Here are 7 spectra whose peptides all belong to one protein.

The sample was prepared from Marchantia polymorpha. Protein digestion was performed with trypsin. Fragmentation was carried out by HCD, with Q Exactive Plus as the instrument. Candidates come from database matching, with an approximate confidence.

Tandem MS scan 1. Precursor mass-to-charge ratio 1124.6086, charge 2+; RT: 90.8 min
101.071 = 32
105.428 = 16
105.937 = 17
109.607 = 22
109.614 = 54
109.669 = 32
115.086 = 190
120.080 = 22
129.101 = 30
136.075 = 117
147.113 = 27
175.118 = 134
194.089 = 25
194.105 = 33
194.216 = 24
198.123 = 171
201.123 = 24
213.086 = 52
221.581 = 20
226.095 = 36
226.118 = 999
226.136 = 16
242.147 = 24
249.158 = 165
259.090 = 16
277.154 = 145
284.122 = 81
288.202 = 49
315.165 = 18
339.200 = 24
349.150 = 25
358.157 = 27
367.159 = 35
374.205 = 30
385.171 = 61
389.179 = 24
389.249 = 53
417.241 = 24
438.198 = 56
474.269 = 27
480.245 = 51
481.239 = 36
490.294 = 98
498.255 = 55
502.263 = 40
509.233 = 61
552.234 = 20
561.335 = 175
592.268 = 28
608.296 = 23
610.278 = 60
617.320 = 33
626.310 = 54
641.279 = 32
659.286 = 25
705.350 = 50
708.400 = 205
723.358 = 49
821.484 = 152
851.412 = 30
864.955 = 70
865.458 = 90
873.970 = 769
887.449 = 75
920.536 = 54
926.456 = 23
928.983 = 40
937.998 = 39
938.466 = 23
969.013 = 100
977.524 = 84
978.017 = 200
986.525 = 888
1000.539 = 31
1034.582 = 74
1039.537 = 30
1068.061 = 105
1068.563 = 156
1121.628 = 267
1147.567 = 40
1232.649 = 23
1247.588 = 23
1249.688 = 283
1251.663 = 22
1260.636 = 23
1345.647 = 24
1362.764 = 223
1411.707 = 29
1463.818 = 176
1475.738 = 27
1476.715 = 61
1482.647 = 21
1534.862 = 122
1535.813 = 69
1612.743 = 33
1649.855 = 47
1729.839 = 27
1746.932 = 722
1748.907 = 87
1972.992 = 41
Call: LYPQPDATLQSNVLFATTLR (confidence 0.90)
Peak identities:
- 226.118: internal PQ
- 986.525: y18++
- 873.970: y16++
- 1746.932: y16
- 1249.688: y11
- 1121.628: y10
- 1362.764: y12
- 708.400: y6
- 978.017: y18-NH3++
- 1463.818: y13
- 561.335: y5
- 198.123: internal PQ-CO
- 249.158: a2
- 1068.563: y19++ M+1
- 821.484: y7
- 277.154: b2
- 175.118: y1
- 1534.862: y14
- 136.075: imm(Y)
- 1068.061: y19++
- 490.294: y4
- 865.458: y16-NH3++
- 977.524: y18-H2O++
- 284.122: internal PDA
- 385.171: internal PDAT
- 509.233: internal PQPDA
- 610.278: internal PQPDAT
- 438.198: internal PQPD
- 498.255: internal PDATL
- 626.310: internal PDATLQ
- 389.249: y3
- 213.086: internal PD
- 288.202: y2
- 502.263: b4
- 937.998: y17++
- 101.071: imm(Q)
- 374.205: b3
- 474.269: a4
- 389.179: internal YPQ
- 242.147: internal LQ
- 1232.649: y11-NH3
- 120.080: imm(F)
Probable co-eluting peptide: EEVTEAINTLM[+15.9949]IGNVAEELR (2+), giving b2 259.090, b3 358.157, y3 417.241, y5 617.320, b6 659.286, y8 887.449, y9 1000.539, y10 1147.567, y13 1475.738

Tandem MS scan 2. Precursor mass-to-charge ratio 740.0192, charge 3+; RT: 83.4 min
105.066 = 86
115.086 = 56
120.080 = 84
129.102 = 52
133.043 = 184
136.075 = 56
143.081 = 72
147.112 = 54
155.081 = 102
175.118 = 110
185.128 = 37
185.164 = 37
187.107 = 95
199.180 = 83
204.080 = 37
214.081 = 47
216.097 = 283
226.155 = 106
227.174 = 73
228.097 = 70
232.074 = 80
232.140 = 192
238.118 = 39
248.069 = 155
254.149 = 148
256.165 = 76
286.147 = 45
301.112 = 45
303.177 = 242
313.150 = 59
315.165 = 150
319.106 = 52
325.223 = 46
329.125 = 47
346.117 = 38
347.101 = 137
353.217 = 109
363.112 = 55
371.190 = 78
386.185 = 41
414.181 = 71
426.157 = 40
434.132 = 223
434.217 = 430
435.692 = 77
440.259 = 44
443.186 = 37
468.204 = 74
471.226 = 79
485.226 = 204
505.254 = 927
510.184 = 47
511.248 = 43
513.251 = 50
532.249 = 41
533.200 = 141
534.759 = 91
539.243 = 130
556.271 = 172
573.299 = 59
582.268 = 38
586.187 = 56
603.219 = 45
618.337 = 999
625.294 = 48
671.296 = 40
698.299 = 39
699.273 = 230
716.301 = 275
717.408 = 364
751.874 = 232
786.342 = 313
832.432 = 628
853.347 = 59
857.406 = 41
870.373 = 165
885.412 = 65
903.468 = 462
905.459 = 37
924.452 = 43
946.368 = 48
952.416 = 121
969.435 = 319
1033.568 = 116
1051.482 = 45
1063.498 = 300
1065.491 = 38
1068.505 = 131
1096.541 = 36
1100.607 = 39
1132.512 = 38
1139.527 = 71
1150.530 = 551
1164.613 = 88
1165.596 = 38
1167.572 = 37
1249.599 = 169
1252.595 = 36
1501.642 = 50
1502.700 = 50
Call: AALDNAC[+57.0215]PGVVSC[+57.0215]ADVIAMAGR (confidence 0.99)
Peak identities:
- 618.337: y6
- 505.254: y5
- 832.432: y8
- 1150.530: y11
- 903.468: y9
- 434.217: y4
- 717.408: y7
- 969.435: b10
- 1063.498: y10
- 716.301: b7
- 303.177: y3
- 751.874: y15++
- 699.273: b7-NH3
- 434.132: internal SC[+57.0215]AD
- 232.140: y2
- 133.043: imm(C(cam))
- 556.271: b6
- 1249.599: y12
- 870.373: b9
- 248.069: internal SC[+57.0215]
- 254.149: internal PGV
- 347.101: internal C[+57.0215]AD
- 1068.505: b11
- 539.243: b6-NH3
- 952.416: b10-NH3
- 175.118: y1
- 353.217: internal PGVV
- 155.081: internal PG
- 187.107: internal VS
- 232.074: internal AC[+57.0215]
- 371.190: b4
- 256.165: b3
- 468.204: b5-NH3
- 143.081: b2
- 414.181: internal C[+57.0215]PGV
- 853.347: b9-NH3
- 115.086: a2
- 319.106: internal SC[+57.0215]A
- 1501.642: b15
- 329.125: internal AC[+57.0215]P
- 301.112: internal DNA
- 1051.482: b11-NH3
- 286.147: y3-NH3
- 532.249: y10++
- 1065.491: y21-NH3++
- 346.117: internal NAC[+57.0215]
- 1132.512: y11-H2O
- 185.128: internal AL
- 204.080: internal AC[+57.0215]-CO

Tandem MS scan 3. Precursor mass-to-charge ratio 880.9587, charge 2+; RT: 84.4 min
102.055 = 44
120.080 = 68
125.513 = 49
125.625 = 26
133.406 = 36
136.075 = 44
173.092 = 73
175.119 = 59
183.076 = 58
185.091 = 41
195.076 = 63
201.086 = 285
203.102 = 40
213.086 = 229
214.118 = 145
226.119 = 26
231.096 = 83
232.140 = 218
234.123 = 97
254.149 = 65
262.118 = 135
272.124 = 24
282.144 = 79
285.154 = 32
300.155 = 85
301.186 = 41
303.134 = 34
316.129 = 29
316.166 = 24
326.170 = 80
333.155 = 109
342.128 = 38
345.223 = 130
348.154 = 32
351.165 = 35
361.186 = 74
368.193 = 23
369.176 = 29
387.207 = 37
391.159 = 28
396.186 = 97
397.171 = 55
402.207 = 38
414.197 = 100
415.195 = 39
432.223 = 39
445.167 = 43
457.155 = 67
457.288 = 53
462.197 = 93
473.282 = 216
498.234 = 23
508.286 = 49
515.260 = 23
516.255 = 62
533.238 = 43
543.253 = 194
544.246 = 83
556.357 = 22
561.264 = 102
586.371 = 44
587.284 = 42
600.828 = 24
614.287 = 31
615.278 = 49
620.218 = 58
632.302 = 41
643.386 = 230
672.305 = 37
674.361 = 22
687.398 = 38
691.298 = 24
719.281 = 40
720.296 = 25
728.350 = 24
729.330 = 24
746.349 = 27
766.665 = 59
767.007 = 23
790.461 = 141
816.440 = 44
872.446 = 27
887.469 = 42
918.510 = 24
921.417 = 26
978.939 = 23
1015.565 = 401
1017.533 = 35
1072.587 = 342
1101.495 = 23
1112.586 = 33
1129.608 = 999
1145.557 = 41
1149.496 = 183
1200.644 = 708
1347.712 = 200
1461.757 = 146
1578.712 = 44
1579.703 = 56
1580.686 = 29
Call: EAVNFAGGPQFGIQLGR (confidence 0.99)
Peak identities:
- 1129.608: y11
- 1200.644: y12
- 1015.565: y9
- 1072.587: y10
- 201.086: b2
- 643.386: y6
- 232.140: y2
- 473.282: y4
- 1347.712: y13
- 543.253: b5-H2O
- 1461.757: y14
- 214.118: internal VN
- 790.461: y7
- 262.118: internal NF
- 345.223: y3
- 333.155: internal NFA
- 561.264: b5
- 414.197: b4
- 396.186: b4-H2O
- 234.123: internal NF-CO
- 300.155: b3
- 282.144: b3-H2O
- 361.186: internal VNF
- 173.092: a2
- 120.080: imm(F)
- 175.119: y1
- 183.076: b2-H2O
- 397.171: b4-NH3
- 615.278: b6-NH3
- 508.286: y9++
- 102.055: a1
- 816.440: y16++
- 586.371: y5
- 632.302: b6
- 432.223: internal AVNF
- 1112.586: y11-NH3
- 285.154: internal AVN
- 614.287: b6-H2O
- 872.446: precursor-NH3++
- 746.349: b8
- 226.119: internal PQ
- 600.828: y12++
- 918.510: y8
- 1101.495: b11-NH3
- 674.361: y13++
Probable co-eluting peptide: ETIPDEDYVC[+57.0215]C[+57.0215]LEEAEMVRPGK (3+), giving b2 231.096, y3 301.186, y4 457.288, y5 556.357, y6 687.398, y8 887.469, y10 1145.557, y13 1578.712

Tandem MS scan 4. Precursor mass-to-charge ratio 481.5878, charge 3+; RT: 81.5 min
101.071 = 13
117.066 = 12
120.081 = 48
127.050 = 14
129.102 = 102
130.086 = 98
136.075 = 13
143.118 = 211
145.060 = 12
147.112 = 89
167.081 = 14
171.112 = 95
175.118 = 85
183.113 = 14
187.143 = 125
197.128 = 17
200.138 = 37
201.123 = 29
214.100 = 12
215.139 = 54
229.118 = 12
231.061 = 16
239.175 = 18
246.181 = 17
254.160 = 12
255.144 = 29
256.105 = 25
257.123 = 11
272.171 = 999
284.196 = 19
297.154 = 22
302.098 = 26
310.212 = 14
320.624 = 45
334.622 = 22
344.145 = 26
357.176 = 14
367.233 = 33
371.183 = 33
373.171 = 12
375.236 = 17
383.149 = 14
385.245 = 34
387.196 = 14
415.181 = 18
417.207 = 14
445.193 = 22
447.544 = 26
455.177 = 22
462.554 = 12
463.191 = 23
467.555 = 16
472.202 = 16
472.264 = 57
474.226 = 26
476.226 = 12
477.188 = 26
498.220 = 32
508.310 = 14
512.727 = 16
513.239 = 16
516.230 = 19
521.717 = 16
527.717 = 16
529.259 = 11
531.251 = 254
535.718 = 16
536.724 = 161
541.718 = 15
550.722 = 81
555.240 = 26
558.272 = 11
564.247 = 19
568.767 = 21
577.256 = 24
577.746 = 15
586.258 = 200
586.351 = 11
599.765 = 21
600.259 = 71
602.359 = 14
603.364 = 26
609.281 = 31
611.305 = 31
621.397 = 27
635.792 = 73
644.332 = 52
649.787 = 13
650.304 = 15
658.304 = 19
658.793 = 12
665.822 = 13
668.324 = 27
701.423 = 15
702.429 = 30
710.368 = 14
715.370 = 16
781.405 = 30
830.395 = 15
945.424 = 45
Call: GLLTIDDALGSDPR (confidence 0.99)
Peak identities:
- 272.171: y2
- 531.251: y5
- 143.118: a2
- 187.143: internal LT-CO
- 171.112: b2
- 175.118: y1
- 215.139: internal LT
- 644.332: y6
- 945.424: y9
- 385.245: b4
- 367.233: b4-H2O
- 781.405: b8-H2O
- 255.144: y2-NH3
- 201.123: internal ID-CO
- 302.098: internal DDA
- 474.226: y4
- 344.145: internal IDD
- 445.193: internal TIDD
- 284.196: b3
- 415.181: internal IDDA
- 197.128: internal LT-H2O
- 231.061: internal DD
- 513.239: y5-H2O
- 715.370: y7
- 830.395: y8
- 387.196: y3
- 127.050: internal GS-H2O
- 710.368: b7-H2O
- 357.176: internal DALG
- 373.171: internal LGSD
- 145.060: internal GS
- 254.160: y2-H2O
- 117.066: internal GS-CO
- 229.118: internal ID
- 257.123: y5-H2O++

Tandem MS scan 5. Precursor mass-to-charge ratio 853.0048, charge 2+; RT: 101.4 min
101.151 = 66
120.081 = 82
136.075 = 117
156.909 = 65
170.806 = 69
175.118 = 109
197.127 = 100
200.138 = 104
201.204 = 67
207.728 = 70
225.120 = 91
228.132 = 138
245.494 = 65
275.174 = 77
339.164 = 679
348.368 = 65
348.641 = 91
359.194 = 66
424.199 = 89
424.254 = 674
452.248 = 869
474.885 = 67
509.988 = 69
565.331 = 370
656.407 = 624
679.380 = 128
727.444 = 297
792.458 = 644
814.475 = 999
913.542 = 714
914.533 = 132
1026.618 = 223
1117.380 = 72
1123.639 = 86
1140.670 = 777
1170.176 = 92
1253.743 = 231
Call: [-17.0265]-QINIINLVSAPASILR (confidence 0.99)
Peak identities:
- 814.475: y8
- 452.248: b4
- 1140.670: y11
- 913.542: y9
- 339.164: b3
- 424.254: a4
- 792.458: b7
- 656.407: y6
- 565.331: b5
- 727.444: y7
- 1253.743: y12
- 1026.618: y10
- 228.132: internal IN
- 679.380: b6
- 175.118: y1
- 200.138: internal IN-CO
- 197.127: a2
- 225.120: b2
- 1123.639: y11-NH3

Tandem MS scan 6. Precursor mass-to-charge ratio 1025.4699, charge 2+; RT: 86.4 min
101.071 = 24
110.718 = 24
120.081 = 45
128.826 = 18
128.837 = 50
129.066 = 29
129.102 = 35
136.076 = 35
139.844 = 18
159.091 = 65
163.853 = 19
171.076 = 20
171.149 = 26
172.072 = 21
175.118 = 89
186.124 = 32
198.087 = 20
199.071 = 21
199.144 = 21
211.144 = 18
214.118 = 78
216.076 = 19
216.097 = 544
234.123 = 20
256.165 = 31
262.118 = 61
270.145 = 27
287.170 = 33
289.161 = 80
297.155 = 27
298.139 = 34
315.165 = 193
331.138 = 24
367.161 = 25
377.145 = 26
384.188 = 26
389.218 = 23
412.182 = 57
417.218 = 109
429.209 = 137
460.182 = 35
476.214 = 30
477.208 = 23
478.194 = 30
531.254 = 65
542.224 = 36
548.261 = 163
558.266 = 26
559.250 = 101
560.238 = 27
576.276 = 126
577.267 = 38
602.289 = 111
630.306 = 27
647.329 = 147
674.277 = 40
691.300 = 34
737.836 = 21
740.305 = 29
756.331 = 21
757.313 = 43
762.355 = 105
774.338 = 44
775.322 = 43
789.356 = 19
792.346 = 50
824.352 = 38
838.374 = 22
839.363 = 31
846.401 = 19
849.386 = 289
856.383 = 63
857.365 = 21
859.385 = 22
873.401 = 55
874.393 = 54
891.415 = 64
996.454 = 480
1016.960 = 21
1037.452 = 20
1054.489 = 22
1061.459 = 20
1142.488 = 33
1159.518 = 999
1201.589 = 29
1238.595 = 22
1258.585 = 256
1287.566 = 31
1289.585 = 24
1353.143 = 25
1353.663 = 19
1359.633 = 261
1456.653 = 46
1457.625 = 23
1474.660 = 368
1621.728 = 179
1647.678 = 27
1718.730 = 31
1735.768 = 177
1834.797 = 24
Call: TNVNFDTVYFSDVMQNR (confidence 0.98)
Peak identities:
- 1159.518: y9
- 216.097: b2
- 996.454: y8
- 1474.660: y12
- 849.386: y7
- 1359.633: y11
- 1258.585: y10
- 315.165: b3
- 1621.728: y13
- 1735.768: y14
- 548.261: y4
- 647.329: y5
- 429.209: b4
- 576.276: b5
- 417.218: y3
- 762.355: y6
- 559.250: b5-NH3
- 175.118: y1
- 289.161: y2
- 214.118: internal NV
- 891.415: b8
- 262.118: internal NF
- 412.182: b4-NH3
- 873.401: b8-H2O
- 874.393: b8-NH3
- 792.346: b7
- 1456.653: y12-H2O
- 120.081: imm(F)
- 774.338: b7-H2O
- 775.322: b7-NH3
- 674.277: b6-NH3
- 136.076: imm(Y)
- 691.300: b6
- 298.139: b3-NH3
- 1142.488: y9-NH3
- 287.170: a3
- 186.124: internal NV-CO
- 1718.730: y14-NH3
- 476.214: internal VNFD
- 478.194: internal NFDT
- 297.155: b3-H2O
- 630.306: y5-NH3
- 558.266: b5-H2O
- 377.145: internal NFD
- 101.071: imm(Q)
- 1457.625: y12-NH3
- 859.385: y14-H2O++
- 1054.489: b9
- 737.836: y12++
- 199.071: b2-NH3
- 1016.960: precursor-NH3++
- 234.123: internal NF-CO
- 198.087: b2-H2O
- 1037.452: b9-NH3

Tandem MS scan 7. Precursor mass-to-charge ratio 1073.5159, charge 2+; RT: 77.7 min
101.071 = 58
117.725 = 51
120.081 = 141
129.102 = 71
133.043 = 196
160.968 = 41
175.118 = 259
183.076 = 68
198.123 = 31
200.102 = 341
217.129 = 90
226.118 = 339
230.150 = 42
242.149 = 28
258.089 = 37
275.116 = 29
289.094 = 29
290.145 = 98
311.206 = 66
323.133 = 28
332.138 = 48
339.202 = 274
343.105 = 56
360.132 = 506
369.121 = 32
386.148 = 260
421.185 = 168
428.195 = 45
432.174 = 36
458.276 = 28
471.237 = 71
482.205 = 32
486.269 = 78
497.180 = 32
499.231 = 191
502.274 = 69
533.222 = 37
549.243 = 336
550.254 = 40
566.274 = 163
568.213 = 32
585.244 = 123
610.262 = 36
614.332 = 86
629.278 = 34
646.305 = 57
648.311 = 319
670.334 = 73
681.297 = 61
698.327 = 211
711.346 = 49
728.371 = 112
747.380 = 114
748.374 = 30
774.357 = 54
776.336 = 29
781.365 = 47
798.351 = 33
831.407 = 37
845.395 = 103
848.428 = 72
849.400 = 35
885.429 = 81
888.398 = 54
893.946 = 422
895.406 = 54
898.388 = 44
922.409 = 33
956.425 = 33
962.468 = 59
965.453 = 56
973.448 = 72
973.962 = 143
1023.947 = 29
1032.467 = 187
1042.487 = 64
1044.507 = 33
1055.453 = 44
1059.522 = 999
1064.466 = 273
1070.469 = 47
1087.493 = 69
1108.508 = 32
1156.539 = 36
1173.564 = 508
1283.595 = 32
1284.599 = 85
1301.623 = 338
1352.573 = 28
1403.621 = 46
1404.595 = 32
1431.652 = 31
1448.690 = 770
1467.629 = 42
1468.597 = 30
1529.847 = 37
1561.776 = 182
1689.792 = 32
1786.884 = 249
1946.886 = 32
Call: AQC[+57.0215]PQIFQNPNTVVQMDR (confidence 0.99)
Peak identities:
- 1059.522: y9
- 1448.690: y12
- 1173.564: y10
- 360.132: b3
- 893.946: y15++
- 200.102: b2
- 226.118: internal PQ
- 1301.623: y11
- 549.243: y4
- 648.311: y5
- 339.202: internal PQI
- 386.148: internal QC[+57.0215]P
- 175.118: y1
- 1786.884: y15
- 698.327: b6
- 133.043: imm(C(cam))
- 499.231: internal C[+57.0215]PQI
- 1561.776: y13
- 421.185: y3
- 973.962: y16++
- 120.081: imm(F)
- 585.244: b5
- 747.380: y6
- 728.371: internal PQIFQN
- 845.395: b7
- 290.145: y2
- 614.332: internal PQIFQ
- 1284.599: y11-NH3
- 885.429: y15-NH3++
- 486.269: internal PQIF
- 670.334: a6
- 848.428: y7
- 973.448: b8
- 1087.493: b9
- 183.076: b2-NH3
- 1042.487: y9-NH3
- 681.297: b6-NH3
- 962.468: y8
- 101.071: imm(Q)
- 343.105: b3-NH3
- 965.453: y16-NH3++
- 332.138: a3
- 1070.469: b9-NH3
- 258.089: internal C[+57.0215]P
- 831.407: y7-NH3
- 1156.539: y10-NH3
- 956.425: b8-NH3
- 568.213: b5-NH3
- 198.123: internal PQ-CO
- 1431.652: y12-NH3
- 289.094: internal QC[+57.0215]
- 242.149: internal QI

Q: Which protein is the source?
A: Peroxidase (AXG93_2318s1390, A0A176VQ06).

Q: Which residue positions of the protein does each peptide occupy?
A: QINIINLVSAPASILR (52-67), AALDNACPGVVSCADVIAMAGR (114-135), EAVNFAGGPQFGIQLGR (136-152), LYPQPDATLQSNVLFATTLR (212-231), AQCPQIFQNPNTVVQMDR (232-249), TNVNFDTVYFSDVMQNR (250-266), GLLTIDDALGSDPR (267-280).

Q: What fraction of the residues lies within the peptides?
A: 38% of the sequence (124 out of 328 residues).